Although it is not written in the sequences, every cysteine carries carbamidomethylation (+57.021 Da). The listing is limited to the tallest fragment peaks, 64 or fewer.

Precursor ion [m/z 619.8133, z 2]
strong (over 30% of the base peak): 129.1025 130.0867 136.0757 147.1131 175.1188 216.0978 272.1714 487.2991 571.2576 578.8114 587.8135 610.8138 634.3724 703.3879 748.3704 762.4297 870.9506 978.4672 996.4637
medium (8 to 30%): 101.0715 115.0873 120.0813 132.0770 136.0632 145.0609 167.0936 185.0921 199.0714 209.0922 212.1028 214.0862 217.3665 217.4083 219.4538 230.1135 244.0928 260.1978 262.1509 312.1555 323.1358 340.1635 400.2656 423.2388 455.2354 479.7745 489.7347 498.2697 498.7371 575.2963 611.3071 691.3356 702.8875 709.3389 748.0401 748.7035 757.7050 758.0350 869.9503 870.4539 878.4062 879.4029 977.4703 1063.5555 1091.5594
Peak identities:
- 175.1188: y1 +R
- 272.1714: y2 +P
- 400.2656: y3 +K
- 487.2991: y4 +S
- 634.3724: y5 +F
- 762.4297: y6 +Q
- 455.2354: y7++ +M(ox)
- 423.2388: y7-CH4SO++
- 1091.5594: y9-H2O
- 199.0714: b2-H2O
- 312.1555: b3-H2O
- 587.8135: prec-CH4SO++
- 610.8138: prec-H2O++
- 611.3071: prec-NH3++
- 101.0715: imm(Q)
- 120.0813: imm(F)
Peptide call: ESLM(ox)QFSKPR (confidence 99%)
Elemental formula: C53H87N15O17S
Precursor error: -0.4 ppm
Intensity explained: 28%
Source protein: Regulator of nonsense transcripts 1 (UPF1, Q92900)
Taxon: Homo sapiens
Neutral mass: 1237.612 Da

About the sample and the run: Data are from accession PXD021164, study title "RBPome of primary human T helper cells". Sample: Homo sapiens. Protease: trypsin. Data were collected with HCD fragmentation on Q Exactive HF.